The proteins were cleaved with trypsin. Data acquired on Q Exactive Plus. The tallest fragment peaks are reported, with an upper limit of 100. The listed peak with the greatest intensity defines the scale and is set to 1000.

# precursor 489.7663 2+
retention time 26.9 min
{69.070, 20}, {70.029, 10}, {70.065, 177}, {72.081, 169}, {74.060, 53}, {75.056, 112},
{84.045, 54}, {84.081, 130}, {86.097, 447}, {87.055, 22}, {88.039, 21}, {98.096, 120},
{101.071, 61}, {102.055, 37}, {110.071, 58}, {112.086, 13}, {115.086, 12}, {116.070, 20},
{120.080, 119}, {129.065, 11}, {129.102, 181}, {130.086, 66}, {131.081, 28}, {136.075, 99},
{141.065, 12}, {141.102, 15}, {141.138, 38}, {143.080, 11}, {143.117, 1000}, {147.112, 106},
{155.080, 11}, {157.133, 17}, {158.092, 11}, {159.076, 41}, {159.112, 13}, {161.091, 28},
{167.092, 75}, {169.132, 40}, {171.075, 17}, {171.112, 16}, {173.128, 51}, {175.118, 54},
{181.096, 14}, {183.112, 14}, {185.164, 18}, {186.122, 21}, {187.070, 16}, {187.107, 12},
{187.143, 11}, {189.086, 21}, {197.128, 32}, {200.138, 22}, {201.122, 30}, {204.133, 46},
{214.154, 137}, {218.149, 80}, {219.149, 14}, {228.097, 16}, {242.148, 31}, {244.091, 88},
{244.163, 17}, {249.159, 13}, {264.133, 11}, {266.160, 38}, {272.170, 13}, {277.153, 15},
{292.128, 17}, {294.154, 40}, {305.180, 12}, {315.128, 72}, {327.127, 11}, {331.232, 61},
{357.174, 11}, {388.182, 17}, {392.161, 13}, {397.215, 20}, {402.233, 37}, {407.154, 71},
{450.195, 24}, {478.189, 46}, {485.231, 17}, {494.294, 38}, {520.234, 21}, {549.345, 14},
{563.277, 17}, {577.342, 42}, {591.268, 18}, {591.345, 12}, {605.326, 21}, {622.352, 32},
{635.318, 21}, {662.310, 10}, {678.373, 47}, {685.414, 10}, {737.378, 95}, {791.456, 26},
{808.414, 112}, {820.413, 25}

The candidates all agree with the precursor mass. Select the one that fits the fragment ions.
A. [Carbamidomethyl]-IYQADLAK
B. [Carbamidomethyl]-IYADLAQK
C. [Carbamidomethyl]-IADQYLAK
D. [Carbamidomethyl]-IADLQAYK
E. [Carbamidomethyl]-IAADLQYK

[Carbamidomethyl]-IADQYLAK (C).

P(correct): 90%
Ions assigned:
84.045: Q-NH3 immonium
84.081: K-NH3 immonium
86.097: L/I immonium
88.039: D immonium
101.071: Q immonium
129.102: y1-H2O
130.086: y1-NH3
136.075: Y immonium
143.117: a1
147.112: y1
159.076: internal-AD-CO
171.112: b1
187.070: internal-AD
200.138: y2-H2O
201.122: y2-NH3
214.154: a2
218.149: y2
242.148: b2
244.091: internal-DQ
249.159: internal-YL-CO
264.133: internal-QY-CO
277.153: internal-YL
292.128: internal-QY
315.128: internal-ADQ
331.232: y3
357.174: b3
407.154: internal-DQY
478.189: internal-ADQY
485.231: b4
494.294: y4
520.234: internal-DQYL
605.326: y5-NH3
622.352: y5
737.378: y6
808.414: y7